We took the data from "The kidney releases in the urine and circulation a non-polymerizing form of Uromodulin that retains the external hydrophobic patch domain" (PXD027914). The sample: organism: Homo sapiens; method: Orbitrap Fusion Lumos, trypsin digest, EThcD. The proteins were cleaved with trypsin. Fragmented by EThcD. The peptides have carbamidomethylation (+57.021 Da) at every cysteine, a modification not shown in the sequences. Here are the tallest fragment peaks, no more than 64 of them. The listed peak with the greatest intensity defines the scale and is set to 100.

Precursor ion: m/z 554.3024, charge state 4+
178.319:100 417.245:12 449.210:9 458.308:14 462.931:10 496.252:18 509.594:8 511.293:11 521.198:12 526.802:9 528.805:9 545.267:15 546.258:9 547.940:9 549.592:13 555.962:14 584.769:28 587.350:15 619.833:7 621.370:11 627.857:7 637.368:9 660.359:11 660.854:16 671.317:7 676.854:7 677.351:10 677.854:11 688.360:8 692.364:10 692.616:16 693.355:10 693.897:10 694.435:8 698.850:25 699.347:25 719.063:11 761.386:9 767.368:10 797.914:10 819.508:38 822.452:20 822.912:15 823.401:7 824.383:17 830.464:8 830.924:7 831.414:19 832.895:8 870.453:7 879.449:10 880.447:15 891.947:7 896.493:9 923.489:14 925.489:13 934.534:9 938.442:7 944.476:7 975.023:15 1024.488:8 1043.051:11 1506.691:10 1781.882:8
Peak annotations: 694.435: z6, 896.493: z8 +DS, 526.802: z9++ +R, 698.850: z12++ +DND, 797.914: z14++ +VV, 879.449: z15++ +Y, 458.308: c4, 621.370: c5 +Y, 819.508: c7 +VV, 934.534: c8 +D, 660.359: c11++ +NDR, 761.386: c13++ +DS, 1043.051: c18++, 699.347: z12++ isotope
Sequence: KALQYVVDNDRDSLTIVHK (strong)
Elemental formula: C97H160N28O31; Theoretical neutral mass: 2213.1804 Da; Explained intensity: 23%; Backbone bonds with an ion: 8 of 18; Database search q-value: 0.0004; Residues the ladder does not order: K1-Q4, N9-D10, D12-S13, L14-H18